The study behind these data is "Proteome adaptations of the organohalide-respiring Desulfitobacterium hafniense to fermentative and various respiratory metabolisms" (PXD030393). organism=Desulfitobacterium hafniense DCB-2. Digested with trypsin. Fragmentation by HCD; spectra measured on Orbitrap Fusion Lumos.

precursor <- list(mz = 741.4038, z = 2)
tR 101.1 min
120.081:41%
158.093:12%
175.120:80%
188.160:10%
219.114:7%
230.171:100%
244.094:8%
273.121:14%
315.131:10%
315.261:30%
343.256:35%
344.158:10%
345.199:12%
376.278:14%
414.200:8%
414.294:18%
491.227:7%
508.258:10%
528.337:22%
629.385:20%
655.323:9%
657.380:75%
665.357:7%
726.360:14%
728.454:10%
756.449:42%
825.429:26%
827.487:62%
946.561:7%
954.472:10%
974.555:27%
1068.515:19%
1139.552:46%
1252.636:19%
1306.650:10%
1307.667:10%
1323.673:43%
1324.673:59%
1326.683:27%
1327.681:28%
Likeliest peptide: [+229.1629]-LANEVAFFADR, probability 99%
Chemical formula: C65[13C]4H105N16[15N]O19 | Monoisotopic mass: 1480.7877 Da | Precursor error: +3.6 ppm | Share of listed intensity explained: 77% | Cleavages seen: 8 of 10 | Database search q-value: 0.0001 | Taxon: Desulfitobacterium hafniense | Stretches of unproven order: F8-D10
Interpreted peaks: 230.171 -> tag ion | 175.120 -> y1+ | 657.380 -> b4+ | 827.487 -> b6+ | 1139.552 -> y10+ | 756.449 -> b5+ | 120.081 -> imm(F) | 343.256 -> b1+ | 315.261 -> a1+ | 974.555 -> b7+ | 825.429 -> y7+ | 528.337 -> b3+ | 629.385 -> a4+ | 1068.515 -> y9+ | 414.294 -> b2+ | 726.360 -> y6+ | 273.121 -> y2-NH3+ | 158.093 -> y1-NH3+ | 508.258 -> y4+ | 315.131 -> int(ANE) | 344.158 -> y3-NH3+ | 954.472 -> y8+ | 728.454 -> a5+ | 655.323 -> y5+ | 244.094 -> int(NE) | 414.200 -> int(ANEV) | 491.227 -> y4-NH3+ | 219.114 -> int(AF) | 946.561 -> a7+